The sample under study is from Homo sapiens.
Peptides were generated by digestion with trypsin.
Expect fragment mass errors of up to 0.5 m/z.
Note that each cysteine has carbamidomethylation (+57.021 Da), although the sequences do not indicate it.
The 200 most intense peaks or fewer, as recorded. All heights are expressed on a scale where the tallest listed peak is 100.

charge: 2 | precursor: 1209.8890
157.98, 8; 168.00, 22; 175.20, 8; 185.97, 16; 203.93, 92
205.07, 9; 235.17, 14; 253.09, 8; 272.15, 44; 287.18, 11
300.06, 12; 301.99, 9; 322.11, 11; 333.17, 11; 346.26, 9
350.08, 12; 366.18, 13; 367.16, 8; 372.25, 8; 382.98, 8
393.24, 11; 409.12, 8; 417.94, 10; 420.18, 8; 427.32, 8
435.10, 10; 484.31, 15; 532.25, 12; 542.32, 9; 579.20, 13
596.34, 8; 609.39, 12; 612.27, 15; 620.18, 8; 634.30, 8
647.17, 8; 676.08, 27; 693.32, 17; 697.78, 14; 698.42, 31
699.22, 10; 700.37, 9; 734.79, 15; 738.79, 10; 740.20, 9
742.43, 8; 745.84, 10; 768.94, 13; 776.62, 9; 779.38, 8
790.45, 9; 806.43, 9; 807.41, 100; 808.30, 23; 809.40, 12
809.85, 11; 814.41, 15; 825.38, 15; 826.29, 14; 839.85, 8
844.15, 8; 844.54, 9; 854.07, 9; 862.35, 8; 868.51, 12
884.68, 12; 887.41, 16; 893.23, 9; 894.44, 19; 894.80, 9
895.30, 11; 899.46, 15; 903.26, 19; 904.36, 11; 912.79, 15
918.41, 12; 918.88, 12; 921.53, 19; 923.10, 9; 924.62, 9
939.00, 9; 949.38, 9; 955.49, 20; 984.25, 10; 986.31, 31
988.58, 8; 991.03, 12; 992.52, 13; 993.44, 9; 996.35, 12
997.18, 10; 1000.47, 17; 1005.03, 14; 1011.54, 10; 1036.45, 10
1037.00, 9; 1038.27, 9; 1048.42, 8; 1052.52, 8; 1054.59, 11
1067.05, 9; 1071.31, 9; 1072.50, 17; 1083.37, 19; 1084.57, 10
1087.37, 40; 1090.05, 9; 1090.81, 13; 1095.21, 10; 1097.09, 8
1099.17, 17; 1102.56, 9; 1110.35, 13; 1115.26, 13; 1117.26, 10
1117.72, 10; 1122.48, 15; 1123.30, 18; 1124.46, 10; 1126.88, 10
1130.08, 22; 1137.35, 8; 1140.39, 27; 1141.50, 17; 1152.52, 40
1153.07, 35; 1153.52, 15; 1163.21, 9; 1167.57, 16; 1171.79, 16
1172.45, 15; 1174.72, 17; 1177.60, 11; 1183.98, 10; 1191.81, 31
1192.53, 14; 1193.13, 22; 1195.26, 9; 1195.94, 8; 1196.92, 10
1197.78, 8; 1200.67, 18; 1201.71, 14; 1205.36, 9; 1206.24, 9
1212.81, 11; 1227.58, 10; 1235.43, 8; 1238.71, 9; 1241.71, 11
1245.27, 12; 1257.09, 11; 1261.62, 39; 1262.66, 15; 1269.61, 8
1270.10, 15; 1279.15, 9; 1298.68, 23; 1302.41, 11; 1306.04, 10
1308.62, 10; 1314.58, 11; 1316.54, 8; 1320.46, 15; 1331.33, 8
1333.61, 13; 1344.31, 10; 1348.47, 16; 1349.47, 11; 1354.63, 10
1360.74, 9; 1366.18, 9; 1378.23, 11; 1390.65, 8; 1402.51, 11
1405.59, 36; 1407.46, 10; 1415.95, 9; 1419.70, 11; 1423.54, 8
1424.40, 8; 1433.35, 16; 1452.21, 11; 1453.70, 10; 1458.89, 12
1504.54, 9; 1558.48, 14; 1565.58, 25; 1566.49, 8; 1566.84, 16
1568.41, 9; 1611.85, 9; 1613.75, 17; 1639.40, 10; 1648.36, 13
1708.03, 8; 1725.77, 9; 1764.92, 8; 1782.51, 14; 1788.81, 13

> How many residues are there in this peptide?
21 amino acid residues.

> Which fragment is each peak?
y1 (175.20); y2 (272.15); y4 (579.20); y6 (899.46); y7 (986.31); y8 (1087.37); y10 (1261.62); y11 (1348.47); y12 (1405.59); y13 (1565.58); b4 (435.10); b10 (1071.31); b12 (1245.27); b14 (1433.35); y11-NH3 (1331.33); b7-H2O (676.08); a3 (350.08); y10 13C (1262.66); y11 13C (1349.47); y13 13C (1566.49)

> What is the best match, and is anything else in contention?
GCCGDSGCCGSSSTSCCCFPR (99%)